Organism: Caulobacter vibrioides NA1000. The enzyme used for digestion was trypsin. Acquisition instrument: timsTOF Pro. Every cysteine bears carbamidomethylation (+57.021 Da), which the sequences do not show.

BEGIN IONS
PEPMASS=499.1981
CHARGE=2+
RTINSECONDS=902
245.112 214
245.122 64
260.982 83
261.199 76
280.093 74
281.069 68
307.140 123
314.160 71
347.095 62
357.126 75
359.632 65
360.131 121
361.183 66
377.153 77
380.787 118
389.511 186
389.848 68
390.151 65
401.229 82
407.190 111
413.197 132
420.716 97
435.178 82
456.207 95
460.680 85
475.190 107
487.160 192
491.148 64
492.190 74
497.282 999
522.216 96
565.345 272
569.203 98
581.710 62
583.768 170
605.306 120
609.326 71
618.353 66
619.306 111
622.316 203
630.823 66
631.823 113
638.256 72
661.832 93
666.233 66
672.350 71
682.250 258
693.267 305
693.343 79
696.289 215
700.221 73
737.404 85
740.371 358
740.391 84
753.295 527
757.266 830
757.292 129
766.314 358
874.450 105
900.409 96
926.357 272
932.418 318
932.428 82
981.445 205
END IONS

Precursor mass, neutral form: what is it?
Mass (neutral) 996.382 Da, computed as (m/z − 1.00728) × 2.

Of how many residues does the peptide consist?
The peptide is 8 residues long.

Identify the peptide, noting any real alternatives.
#1 ACDKYDPE 98%

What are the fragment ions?
  245.112 y2
  347.095 b3
  360.131 y3
  377.153 b6^2
  475.190 b4
  638.256 b5
  753.295 b6
  766.314 y6
  926.357 y7

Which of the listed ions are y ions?
y2, y3, y6 and y7.

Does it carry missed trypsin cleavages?
1 in total, after K4.